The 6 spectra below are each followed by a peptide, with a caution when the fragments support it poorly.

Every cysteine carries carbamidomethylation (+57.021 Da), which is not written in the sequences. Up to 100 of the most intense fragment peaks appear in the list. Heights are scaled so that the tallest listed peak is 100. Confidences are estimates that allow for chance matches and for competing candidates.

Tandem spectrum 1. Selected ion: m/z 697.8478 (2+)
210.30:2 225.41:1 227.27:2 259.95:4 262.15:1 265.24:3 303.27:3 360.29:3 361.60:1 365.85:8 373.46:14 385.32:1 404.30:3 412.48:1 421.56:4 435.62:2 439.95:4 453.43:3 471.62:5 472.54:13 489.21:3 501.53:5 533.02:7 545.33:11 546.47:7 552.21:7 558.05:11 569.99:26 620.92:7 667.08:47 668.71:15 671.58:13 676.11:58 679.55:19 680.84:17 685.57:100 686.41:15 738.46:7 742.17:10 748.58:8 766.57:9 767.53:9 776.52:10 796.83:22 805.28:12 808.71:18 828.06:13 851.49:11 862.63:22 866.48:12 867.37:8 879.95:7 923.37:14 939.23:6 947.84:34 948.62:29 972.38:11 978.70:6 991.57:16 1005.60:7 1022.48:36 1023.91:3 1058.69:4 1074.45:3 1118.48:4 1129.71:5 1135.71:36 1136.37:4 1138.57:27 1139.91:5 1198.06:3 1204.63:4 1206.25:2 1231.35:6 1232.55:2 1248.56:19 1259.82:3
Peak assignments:
* 373.46 = y(3) +LIK
* 472.54 = y(4) +V
* 748.58 = y(6) +EF
* 862.63 = y(7) +N
* 991.57 = y(8) +E
* 1138.57 = y(9) +M[+15.9949]
* 569.99 = y(9)++
* 404.30 = b(3) +[+26.0157]-TEM[+15.9949]
* 776.52 = b(6) +ENE
* 923.37 = b(7) +F
* 1022.48 = b(8) +V
* 1135.71 = b(9) +L
* 1248.56 = b(10) +I
* 1005.60 = b(8)-NH3
* 1118.48 = b(9)-NH3
Top hit: [+26.0157]-TEM[+15.9949]ENEFVLIK
Chance of being right: 0.85
PTMs: an acetaldehyde adduct on the N-terminus and oxidation on M3 | Theoretical neutral mass: 1393.6799 Da | Mass error: +0.8 ppm | Intensity explained: 28% | Organism: Homo sapiens

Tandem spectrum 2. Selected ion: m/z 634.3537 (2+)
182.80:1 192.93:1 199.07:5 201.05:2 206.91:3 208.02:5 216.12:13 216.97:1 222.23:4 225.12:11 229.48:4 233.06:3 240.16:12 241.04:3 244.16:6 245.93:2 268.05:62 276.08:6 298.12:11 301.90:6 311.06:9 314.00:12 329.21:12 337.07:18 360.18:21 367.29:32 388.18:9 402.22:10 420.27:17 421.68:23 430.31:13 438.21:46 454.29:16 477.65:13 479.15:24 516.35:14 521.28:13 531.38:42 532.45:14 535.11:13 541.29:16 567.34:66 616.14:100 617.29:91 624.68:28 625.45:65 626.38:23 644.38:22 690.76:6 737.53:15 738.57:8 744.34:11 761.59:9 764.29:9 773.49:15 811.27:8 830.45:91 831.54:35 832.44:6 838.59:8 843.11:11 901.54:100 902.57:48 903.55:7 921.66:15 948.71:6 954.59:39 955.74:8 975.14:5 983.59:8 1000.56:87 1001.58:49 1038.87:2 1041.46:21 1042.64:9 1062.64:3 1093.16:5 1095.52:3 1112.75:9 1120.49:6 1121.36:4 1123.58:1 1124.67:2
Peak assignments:
* 329.21 = y(3) +GPR
* 430.31 = y(4) +T
* 531.38 = y(5) +T
* 644.38 = y(6) +I
* 773.49 = y(7) +E
* 830.45 = y(8) +G
* 901.54 = y(9) +A
* 1000.56 = y(10) +V
* 268.05 = b(2) +[+26.0157]-LQ
* 367.29 = b(3) +V
* 438.21 = b(4) +A
* 737.53 = b(7) +GEI
* 838.59 = b(8) +T
* 311.06 = y(3)-H2O
* 983.59 = y(10)-NH3
* 420.27 = b(4)-H2O
* 921.66 = b(9)-H2O
* 240.16 = a(2)
* 625.45 = parent-H2O++
* 532.45 = y(5) isotope
* 738.57 = b(7) isotope
* 831.54 = y(8) isotope
* 902.57 = y(9) isotope
* 1001.58 = y(10) isotope
Top hit: [+26.0157]-LQVAGEITTGPR
Chance of being right: 0.75

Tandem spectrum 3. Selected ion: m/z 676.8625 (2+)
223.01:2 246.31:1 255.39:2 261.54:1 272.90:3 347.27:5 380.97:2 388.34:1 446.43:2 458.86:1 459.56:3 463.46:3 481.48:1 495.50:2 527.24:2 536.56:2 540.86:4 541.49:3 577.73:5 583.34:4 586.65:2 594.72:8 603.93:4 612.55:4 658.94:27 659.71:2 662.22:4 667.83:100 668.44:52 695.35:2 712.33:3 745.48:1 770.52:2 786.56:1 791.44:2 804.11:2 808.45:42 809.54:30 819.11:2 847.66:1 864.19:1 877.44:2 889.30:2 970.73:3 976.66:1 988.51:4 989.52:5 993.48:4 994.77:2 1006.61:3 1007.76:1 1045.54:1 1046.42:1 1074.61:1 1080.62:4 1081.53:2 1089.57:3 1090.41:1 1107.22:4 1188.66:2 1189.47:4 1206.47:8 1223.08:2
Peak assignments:
* 347.27 = y(3) +TVK
* 583.34 = y(5) +HV
* 808.45 = y(8) +PGA
* 993.48 = y(10) +GK
* 1080.62 = y(11) +S
* 540.86 = y(11)++
* 612.55 = y(12)++ +E[+14.0157]
* 272.90 = b(2) +EE[+14.0157]
* 1006.61 = b(10)
* 1206.47 = b(12) +TV
* 527.24 = b(5)-H2O
* 988.51 = b(10)-H2O
* 989.52 = b(10)-NH3
* 1089.57 = b(11)-H2O
* 1189.47 = b(12)-NH3
* 594.72 = b(12)-H2O++
* 667.83 = parent-H2O++
* 1007.76 = b(10) isotope
* 1081.53 = y(11) isotope
Top hit: EE[+14.0157]SGKPGAHVTVK
Chance of being right: 0.75
Not ruled out: E[+14.0157]ESGKPGAHVTVK (prob. 0.15)
The doubt is over which residue is modified.
Organism: Homo sapiens

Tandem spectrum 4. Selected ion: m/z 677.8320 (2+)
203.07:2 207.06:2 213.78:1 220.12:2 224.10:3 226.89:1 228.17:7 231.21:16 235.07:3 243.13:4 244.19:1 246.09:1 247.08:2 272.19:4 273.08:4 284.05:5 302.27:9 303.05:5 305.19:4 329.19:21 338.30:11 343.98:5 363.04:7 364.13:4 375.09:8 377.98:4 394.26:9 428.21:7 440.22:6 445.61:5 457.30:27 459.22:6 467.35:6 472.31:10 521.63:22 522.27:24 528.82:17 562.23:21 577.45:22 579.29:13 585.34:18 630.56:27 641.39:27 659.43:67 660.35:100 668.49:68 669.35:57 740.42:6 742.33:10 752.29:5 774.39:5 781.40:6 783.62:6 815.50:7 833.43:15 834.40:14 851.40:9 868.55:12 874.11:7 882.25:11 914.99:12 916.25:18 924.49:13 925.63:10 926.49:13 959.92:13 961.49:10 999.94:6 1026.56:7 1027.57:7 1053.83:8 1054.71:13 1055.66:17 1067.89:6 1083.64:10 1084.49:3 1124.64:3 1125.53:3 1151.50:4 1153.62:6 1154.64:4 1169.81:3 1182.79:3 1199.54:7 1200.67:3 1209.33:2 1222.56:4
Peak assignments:
* 272.19 = y(2) +PR
* 329.19 = y(3) +G
* 457.30 = y(4) +Q
* 585.34 = y(5) +Q
* 833.43 = y(7) +FT
* 961.49 = y(8) +Q
* 1124.64 = y(9) +Y
* 231.21 = b(2) +[+26.0157]-FG
* 394.26 = b(3) +Y
* 522.27 = b(4) +Q
* 1026.56 = b(8)
* 1083.64 = b(9) +G
* 440.22 = y(4)-NH3
* 815.50 = y(7)-H2O
* 472.31 = y(8)-H2O++
* 752.29 = b(6)-H2O
* 203.07 = a(2)
* 668.49 = parent-H2O++
* 1084.49 = b(9) isotope
Top hit: [+26.0157]-FGYQFTQQGPR
Chance of being right: 0.90
PTMs: an acetaldehyde adduct on the N-terminus | Theoretical neutral mass: 1353.6466 Da | Mass error: +2.1 ppm | Intensity explained: 26% | Organism: Homo sapiens

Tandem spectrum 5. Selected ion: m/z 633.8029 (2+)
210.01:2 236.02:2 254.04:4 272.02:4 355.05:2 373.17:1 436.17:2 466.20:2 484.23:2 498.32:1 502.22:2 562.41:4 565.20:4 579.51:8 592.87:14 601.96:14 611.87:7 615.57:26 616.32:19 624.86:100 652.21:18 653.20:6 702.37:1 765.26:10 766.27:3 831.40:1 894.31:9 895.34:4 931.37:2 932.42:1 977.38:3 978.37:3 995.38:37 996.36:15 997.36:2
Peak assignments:
* 436.17 = y(3) +M[+15.9949]NR
* 565.20 = y(4) +E
* 652.21 = y(5) +S
* 765.26 = y(6) +I
* 894.31 = y(7) +E
* 995.38 = y(8) +T
* 562.41 = y(9)++ +K
* 373.17 = b(3) +[+42.0106]-TKT
* 502.22 = b(4) +E
* 702.37 = b(6) +IS
* 831.40 = b(7) +E
* 977.38 = y(8)-H2O
* 254.04 = b(2)-H2O
* 484.23 = b(4)-H2O
* 624.86 = parent-H2O++
* 653.20 = y(5) isotope
* 766.27 = y(6) isotope
* 895.34 = y(7) isotope
* 996.36 = y(8) isotope
Top hit: [+42.0106]-TKTEISEM[+15.9949]NR
Chance of being right: 0.85
PTMs: acetylation on the N-terminus and oxidation on M8 | Theoretical neutral mass: 1265.5922 Da | Mass error: -0.7 ppm | Intensity explained: 67% | Organism: Homo sapiens

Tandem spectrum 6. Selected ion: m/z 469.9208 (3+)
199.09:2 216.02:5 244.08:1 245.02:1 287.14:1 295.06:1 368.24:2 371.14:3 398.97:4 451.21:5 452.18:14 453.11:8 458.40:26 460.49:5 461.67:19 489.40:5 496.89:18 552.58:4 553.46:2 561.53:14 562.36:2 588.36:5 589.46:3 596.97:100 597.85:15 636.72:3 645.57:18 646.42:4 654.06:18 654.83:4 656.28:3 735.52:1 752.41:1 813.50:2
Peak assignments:
* 489.40 = y(4)
* 588.36 = y(5) +V
* 735.52 = y(6) +F
* 496.89 = y(8)++ +NE[+14.0157]
* 561.53 = y(9)++ +E
* 596.97 = y(10)++ +A
* 654.06 = y(11)++ +N
* 216.02 = b(2) +TN
* 287.14 = b(3) +A
* 460.49 = b(8)++
* 371.14 = y(3)-NH3
* 656.28 = b(6)-NH3
* 451.21 = b(8)-H2O++
Top hit: TNAENE[+14.0157]FVTIKK
Chance of being right: 0.80
Not ruled out: TNAE[+14.0157]NEFVTIKK (prob. 0.10)
The doubt is over which residue is modified.
Organism: Homo sapiens

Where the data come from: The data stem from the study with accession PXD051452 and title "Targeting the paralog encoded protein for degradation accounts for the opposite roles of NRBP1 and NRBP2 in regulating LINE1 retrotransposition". Taxon: Homo sapiens. Proteins were cut into peptides with trypsin. Fragment tolerance: 0.5 m/z.